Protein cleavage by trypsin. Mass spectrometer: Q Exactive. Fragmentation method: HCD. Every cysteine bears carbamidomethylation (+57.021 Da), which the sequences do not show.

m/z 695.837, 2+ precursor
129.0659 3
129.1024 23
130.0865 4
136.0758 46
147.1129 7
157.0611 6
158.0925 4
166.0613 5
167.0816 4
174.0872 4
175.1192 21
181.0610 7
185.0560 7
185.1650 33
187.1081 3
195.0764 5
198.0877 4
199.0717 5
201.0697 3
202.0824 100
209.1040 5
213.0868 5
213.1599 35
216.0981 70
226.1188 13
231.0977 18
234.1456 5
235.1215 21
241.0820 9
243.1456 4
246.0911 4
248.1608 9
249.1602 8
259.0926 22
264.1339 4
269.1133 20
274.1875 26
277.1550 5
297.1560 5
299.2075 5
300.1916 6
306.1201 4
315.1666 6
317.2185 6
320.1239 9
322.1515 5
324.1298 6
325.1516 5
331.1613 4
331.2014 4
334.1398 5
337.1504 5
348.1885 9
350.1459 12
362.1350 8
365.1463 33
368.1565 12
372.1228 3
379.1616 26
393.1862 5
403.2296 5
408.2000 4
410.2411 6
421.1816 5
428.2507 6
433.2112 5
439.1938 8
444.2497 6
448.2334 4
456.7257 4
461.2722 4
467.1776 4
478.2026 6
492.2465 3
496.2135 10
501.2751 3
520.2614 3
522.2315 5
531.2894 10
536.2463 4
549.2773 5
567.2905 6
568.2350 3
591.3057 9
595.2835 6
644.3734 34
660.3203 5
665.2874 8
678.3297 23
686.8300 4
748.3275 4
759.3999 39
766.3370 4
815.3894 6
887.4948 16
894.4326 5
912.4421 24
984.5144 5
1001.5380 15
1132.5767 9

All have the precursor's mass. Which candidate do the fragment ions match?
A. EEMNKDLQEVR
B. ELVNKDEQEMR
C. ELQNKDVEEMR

Option A, EEMNKDLQEVR.

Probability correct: 99%
Explained peaks:
- y(1), 175.1192
- y(2), 274.1875
- y(3), 403.2296
- y(4), 531.2894
- y(5), 644.3734
- y(6), 759.3999
- y(7), 887.4948
- y(7)(2+), 444.2497
- y(8), 1001.5380
- y(8)(2+), 501.2751
- y(9), 1132.5767
- b(2), 259.0926
- y(1)-17, 158.0925
- y(8)-17, 984.5144
- b(2)-18, 241.0820
- b(3)-18, 372.1228
- b(6)-18(2+), 365.1463
- a(2), 231.0977
- a(3), 362.1350
- parent-18(2+), 686.8300